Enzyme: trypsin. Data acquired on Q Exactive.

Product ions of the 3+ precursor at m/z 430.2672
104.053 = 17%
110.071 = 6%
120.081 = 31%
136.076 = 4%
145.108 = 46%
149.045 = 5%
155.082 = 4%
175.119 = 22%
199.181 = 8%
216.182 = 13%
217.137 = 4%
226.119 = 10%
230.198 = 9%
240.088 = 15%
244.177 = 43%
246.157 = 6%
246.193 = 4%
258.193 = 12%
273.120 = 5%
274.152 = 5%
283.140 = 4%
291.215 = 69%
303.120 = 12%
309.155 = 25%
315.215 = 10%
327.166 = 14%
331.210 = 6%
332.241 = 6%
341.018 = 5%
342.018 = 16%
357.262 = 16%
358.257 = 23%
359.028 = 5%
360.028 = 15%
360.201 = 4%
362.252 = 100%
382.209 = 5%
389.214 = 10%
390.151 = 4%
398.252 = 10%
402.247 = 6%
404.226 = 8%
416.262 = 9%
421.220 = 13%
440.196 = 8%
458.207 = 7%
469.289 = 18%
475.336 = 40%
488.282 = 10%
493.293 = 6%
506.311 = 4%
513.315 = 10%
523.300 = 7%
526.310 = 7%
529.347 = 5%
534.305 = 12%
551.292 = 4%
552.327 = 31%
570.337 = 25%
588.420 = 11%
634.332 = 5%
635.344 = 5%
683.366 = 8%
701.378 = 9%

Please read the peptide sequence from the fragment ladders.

Precursor (3+) at m/z 430.2672: neutral mass 1287.780 Da.

y ladder as read from the C-terminus, with water plus a proton (19.018) as the base:
y1 291.215: +272.197 = K(+144.10)
y2 362.252: +71.037 = A
y3 475.336: +113.084 = L/I
y4 588.420: +113.084 = L/I
End of the y ladder to MH+: 700.37 = an unassigned stretch

For the b series, read from the N-terminus and start from a proton (1.007):
b1 244.177: +243.170 = V with the terminal +144.10
b3 398.252: +154.075 = a gap that could be G + P
b4 469.289: +71.037 = A
b5 570.337: +101.048 = T
b6 701.378: +131.041 = M

Putting the steps together: [+144.1021]-V{154.075}ATMLLAK[+144.1021]. This is not a full sequence. I and L are not distinguished.

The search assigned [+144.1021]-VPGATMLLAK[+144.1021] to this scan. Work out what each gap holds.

Gap 154.075 -> PG (154.074)
Total: 1287.783 Da calculated, 1287.780 Da from the precursor.

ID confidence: very strong
Matched peaks:
- y1, 291.215
- y2, 362.252
- y3, 475.336
- y4, 588.420
- b1, 244.177
- b3, 398.252
- b4, 469.289
- b5, 570.337
- b6, 701.378
- y6-NH3++, 402.247
- b5-H2O, 552.327
- b6-H2O, 683.366
- a1, 216.182
- int. PG, 155.082
- int. PGA, 226.119
- int. PGAT, 327.166
- int. PGATM, 458.207
- imm M, 104.053
- tag ion, 145.108